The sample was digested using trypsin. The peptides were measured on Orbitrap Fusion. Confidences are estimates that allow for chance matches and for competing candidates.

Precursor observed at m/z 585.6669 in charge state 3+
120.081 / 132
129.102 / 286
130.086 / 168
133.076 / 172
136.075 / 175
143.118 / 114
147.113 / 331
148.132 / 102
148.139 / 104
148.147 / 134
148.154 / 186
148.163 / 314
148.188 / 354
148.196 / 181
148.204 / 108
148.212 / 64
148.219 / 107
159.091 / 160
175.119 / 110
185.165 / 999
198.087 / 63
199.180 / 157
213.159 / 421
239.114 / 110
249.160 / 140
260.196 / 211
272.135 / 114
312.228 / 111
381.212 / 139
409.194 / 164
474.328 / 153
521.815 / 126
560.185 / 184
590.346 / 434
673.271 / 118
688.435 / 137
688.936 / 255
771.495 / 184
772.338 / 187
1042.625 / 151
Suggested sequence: LVVLC[Trioxidation]HDRPTVTLLK
Est. probability: 85%
Calculated mass: 1753.9760 Da; Explained intensity: 51%; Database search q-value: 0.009; Measured neutral mass: 1753.979 Da
Labelled peaks: {"129.10": "y1-18", "130.09": "y1-17", "147.11": "y1", "185.17": "a2", "213.16": "b2", "260.20": "y2", "272.14": "DR internal", "312.23": "b3", "409.19": "HDR internal", "474.33": "y4", "521.82": "y9(2+)", "560.19": "C[Trioxidation]HDR internal", "590.35": "y10(2+)", "771.50": "y7", "1042.63": "y9"}